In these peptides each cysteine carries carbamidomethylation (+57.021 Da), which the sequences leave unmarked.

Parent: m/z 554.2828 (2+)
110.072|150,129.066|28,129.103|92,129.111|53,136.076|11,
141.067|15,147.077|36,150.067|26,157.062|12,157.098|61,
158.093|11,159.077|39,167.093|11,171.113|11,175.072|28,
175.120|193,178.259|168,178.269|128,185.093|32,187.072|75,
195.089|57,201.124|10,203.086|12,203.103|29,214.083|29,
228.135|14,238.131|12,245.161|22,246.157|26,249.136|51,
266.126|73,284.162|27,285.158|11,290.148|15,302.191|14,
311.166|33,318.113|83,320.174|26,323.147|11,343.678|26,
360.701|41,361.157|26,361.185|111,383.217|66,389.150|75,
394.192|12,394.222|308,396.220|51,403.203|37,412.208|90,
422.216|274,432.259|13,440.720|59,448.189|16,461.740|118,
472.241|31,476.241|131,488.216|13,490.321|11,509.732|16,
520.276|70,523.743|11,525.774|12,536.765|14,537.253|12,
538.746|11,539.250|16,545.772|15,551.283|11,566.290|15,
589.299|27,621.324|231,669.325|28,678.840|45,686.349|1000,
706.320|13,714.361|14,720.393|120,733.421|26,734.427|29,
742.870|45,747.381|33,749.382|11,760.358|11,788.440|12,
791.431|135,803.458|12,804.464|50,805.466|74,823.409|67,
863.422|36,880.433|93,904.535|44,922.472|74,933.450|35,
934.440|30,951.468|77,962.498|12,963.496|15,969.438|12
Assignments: y1 +R at 175.12 | y2 +D at 290.15 | y3 +A at 361.19 | y5 +ID at 589.30 | y6 +P at 686.35 | y6^2 at 343.68 | y7 +H at 823.41 | y7^2 at 412.21 | y8 +G at 880.43 | y8^2 at 440.72 | y9 +A at 951.47 | y9^2 at 476.24 | y10^2 +V at 525.77 | b2 +GV at 157.10 | b3 +A at 228.14 | b4 +G at 285.16 | b5 +H at 422.22 | b8 +PID at 747.38 | b10 +AD at 933.45 | y1-NH3 at 158.09 | y6-NH3 at 669.33 | y7-H2O^2 at 403.20 | y9-NH3 at 934.44 | a2 at 129.10 | a5 at 394.22 | prec-NH3^2 at 545.77 | internal AG at 129.07 | internal DA-CO at 159.08 | internal GH-CO at 167.09 | internal VA at 171.11 | internal DA at 187.07 | internal GH at 195.09 | internal AGH at 266.13 | Imm-H at 110.07
Interpretation: GVAGHPIDADR
Certainty: 0.99
Runners-up: none close
PTMs: none
Elemental formula: C46H74N16O16
Calculated mass: 1106.5469 Da
Explained intensity: 56%
Backbone bonds with an ion: 9 of 10
Protein: Sugar ABC transporter, substrate-binding protein (RHE_PD00128, Q8KIM1)
Residues: 191-201
Species: Rhizobium etli
Neutral mass: 1106.551 Da
Order not fixed by the main ion series: I7-D8

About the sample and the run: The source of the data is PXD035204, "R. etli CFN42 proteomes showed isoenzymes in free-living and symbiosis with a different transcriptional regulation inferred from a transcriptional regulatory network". Species: Rhizobium etli CFN 42. Conditions of this sample: strain: CFN42; material: bacteroids from root nodules; setting: symbiosis with Phaseolus vulgaris; time: 18 days post-inoculation. The enzyme used for digestion was trypsin. Fragmentation: HCD; instrument: LTQ.